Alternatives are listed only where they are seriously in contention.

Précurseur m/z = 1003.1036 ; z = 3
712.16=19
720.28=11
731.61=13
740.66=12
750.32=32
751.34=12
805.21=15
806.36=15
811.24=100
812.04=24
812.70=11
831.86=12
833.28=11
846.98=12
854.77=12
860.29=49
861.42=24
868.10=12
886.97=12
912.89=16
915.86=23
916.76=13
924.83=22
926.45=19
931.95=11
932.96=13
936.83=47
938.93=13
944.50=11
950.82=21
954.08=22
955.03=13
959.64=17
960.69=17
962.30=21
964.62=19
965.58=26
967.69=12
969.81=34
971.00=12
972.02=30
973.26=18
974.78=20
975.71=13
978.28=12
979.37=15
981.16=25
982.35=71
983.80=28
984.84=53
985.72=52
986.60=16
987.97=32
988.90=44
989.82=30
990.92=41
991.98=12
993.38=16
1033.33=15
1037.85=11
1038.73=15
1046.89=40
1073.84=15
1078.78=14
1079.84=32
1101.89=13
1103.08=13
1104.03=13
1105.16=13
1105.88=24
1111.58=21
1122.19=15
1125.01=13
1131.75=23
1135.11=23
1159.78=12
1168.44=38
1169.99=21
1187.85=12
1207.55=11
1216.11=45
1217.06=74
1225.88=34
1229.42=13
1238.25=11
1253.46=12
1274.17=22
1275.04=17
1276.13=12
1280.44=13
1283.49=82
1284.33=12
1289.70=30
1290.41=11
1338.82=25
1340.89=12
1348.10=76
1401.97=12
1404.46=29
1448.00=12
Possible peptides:
1. LSLEDDNEEDEGGDNHQEQLTTVYEK - 0.99
Mods: none | Precursor error: +1.3 ppm | Intensity explained: 14% | Cleavages seen: 6 of 25 | From protein: ATP-binding cassette transporter, subfamily F, member 3, SmABCF3 (SmABCF3, D8S1N5) | Protein's organism: Selaginella moellendorffii | Order taken from the database: L1-E4, N7-E8, D10-E11, G12-K26
Interpreted peaks:
860.29 y15²⁺
982.35 y17²⁺
1046.89 y18²⁺
1168.44 y20²⁺
1225.88 y21²⁺
1283.49 y22²⁺

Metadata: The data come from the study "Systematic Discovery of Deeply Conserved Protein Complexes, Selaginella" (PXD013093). Derived from Selaginella moellendorffii. Sample details: run type: fraction series; material: green tissue; extract: native protein extract, size exclusion chromatography; fraction: SEC fraction 20. Digestion enzyme: trypsin. The instrument was Orbitrap Fusion Lumos. Fragment tolerance: 0.5 m/z.